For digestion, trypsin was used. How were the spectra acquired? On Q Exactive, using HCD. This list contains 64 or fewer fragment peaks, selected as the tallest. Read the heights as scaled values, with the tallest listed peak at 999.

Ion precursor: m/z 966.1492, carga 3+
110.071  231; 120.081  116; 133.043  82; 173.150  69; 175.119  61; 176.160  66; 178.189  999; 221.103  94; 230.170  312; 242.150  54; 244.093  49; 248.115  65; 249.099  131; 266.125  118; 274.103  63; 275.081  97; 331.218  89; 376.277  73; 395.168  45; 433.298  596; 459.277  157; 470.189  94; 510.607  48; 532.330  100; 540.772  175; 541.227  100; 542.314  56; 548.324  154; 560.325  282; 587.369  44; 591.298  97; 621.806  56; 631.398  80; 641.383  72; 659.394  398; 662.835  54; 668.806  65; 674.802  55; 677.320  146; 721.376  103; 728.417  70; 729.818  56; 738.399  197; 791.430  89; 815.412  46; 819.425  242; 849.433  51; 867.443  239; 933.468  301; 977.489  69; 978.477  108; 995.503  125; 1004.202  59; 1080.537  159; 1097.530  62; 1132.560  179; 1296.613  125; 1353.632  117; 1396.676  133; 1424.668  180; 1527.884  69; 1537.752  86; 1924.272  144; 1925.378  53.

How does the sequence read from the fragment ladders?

Since the precursor at m/z 966.1492 has charge 3+, its neutral mass is 2895.426 Da.

Start at 19.018 (water plus a proton) and follow the y series from the C-terminus:
y1 376.277: +357.259 = K(+229.16)
y2 433.298: +57.021 = G
y3 548.324: +115.026 = D
y4 738.399: +190.075 = W(+3.99)
y5 867.443: +129.044 = E
y6 995.503: +128.060 = Q
y7 1132.560: +137.057 = H
From the end of the y ladder to the whole peptide (MH+): 1763.87 = an open gap

b series, N-terminal residue first, counted from a proton (1.007):
b1 331.218: +330.211 = T with the terminal +229.16
b2 459.277: +128.059 = Q
b3 560.325: +101.048 = T
b4 659.394: +99.069 = V
b5 819.425: +160.031 = C(+57.02)
b6 933.468: +114.043 = N
b7 1080.537: +147.069 = F
b9 1296.613: +216.076 = a mass that would fit D + T, or E + S
b10 1353.632: +57.019 = G
b11 1424.668: +71.036 = A
b12 1537.752: +113.084 = L/I

Joining the ladders at b 1537.752 and y 1132.560: 227.13 = a mass that would fit A + R, or L/I + N, or Q + V

The steps fix (tmt)-TQTVC(cam)NF[216.076 Da]GAL[227.13 Da]HQEW(kyn)DGK(tmt), where a mass stands for residues that they leave open. L stands for leucine or isoleucine, which have the same mass.

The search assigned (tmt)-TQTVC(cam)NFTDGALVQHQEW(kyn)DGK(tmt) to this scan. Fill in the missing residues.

- TD: calculated 216.075, observed 216.076
- VQ: calculated 227.127, observed 227.13
The peptide's calculated mass is 2895.423 Da.

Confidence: high
Marked peaks: 110.071 -> Imm-H, 120.081 -> Imm-F, 133.043 -> Imm-C(cam), 230.170 -> cleaved tag, 242.150 -> internal GAL, 244.093 -> internal DGA, 266.125 -> internal QH, 274.103 -> internal TDG, 275.081 -> internal C(cam)N, 331.218 -> b1, 376.277 -> y1, 395.168 -> internal HQE, 433.298 -> y2, 459.277 -> b2, 532.330 -> a3, 542.314 -> b3-H2O, 548.324 -> y3, 560.325 -> b3, 621.806 -> y8-H2O++, 631.398 -> a4, 641.383 -> b4-H2O, 659.394 -> b4, 721.376 -> y4-NH3, 738.399 -> y4, 791.430 -> a5, 819.425 -> b5, 849.433 -> y5-H2O, 867.443 -> y5, 933.468 -> b6, 977.489 -> y6-H2O, 978.477 -> y6-NH3, 995.503 -> y6, 1080.537 -> b7, 1132.560 -> y7, 1296.613 -> b9, 1353.632 -> b10, 1396.676 -> a11, 1424.668 -> b11, 1537.752 -> b12